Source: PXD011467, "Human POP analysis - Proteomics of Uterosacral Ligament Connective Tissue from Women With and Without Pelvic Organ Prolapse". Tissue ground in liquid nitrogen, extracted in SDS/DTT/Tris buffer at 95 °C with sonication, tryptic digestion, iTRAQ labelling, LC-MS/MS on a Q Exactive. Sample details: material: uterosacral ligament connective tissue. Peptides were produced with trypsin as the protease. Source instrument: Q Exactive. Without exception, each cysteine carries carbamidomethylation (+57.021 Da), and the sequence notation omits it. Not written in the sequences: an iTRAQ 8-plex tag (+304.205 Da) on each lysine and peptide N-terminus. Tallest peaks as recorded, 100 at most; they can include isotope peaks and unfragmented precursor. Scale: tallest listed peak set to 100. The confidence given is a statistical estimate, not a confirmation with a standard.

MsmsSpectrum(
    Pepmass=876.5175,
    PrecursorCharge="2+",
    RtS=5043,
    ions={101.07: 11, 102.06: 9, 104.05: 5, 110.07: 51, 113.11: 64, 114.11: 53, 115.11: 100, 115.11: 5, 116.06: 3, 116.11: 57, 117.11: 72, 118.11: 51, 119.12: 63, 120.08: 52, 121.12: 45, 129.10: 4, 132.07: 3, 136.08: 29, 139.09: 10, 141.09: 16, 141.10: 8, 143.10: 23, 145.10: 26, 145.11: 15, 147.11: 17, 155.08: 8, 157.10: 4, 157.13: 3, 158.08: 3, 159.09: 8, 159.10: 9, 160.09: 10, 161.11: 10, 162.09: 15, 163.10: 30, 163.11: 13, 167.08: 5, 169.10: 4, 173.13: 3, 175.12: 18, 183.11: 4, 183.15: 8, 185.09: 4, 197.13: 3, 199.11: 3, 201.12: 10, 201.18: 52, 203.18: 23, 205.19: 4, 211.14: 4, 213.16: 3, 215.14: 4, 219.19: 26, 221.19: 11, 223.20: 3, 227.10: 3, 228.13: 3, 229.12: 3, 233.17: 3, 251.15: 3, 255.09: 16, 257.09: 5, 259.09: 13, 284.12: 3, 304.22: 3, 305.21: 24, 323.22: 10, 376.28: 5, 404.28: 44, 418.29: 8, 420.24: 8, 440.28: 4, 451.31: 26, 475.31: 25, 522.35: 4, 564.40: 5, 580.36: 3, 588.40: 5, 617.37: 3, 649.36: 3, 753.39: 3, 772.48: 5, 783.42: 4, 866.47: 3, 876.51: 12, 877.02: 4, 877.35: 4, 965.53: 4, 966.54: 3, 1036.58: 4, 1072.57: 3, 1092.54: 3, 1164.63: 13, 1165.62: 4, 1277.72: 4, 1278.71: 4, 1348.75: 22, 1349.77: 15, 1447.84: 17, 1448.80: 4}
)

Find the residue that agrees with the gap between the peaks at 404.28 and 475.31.
That is a gap of 71.03, so it matches alanine (A) (residue mass 71.04).

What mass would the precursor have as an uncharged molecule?
The calculation (m/z − 1.00728) × 2 returns 1751.020 Da.

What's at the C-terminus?
Arginine (R)

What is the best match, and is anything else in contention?
VAIQAVLSLYASGR - 99%

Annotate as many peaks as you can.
{"101.07": "Imm-Q", "113.11": "reporter", "114.11": "reporter", "115.11": "reporter", "115.11": "reporter", "116.11": "reporter", "117.11": "reporter", "118.11": "reporter", "119.12": "reporter", "121.12": "reporter", "136.08": "Imm-Y", "175.12": "y1", "376.28": "a1", "404.28": "b1", "475.31": "b2", "588.40": "b3", "753.39": "y7", "866.47": "y8", "876.51": "parent(2+)", "877.02": "parent(2+) iso1", "965.53": "y9", "966.54": "y9 iso1", "1036.58": "y10", "1164.63": "y11", "1165.62": "y11 iso1", "1277.72": "y12", "1348.75": "y13"}

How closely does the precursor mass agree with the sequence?
Using the theoretical m/z of 876.5197, one obtains an error of -2.5 ppm.

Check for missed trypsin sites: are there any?
Zero.

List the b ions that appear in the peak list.
b1, b2 and b3.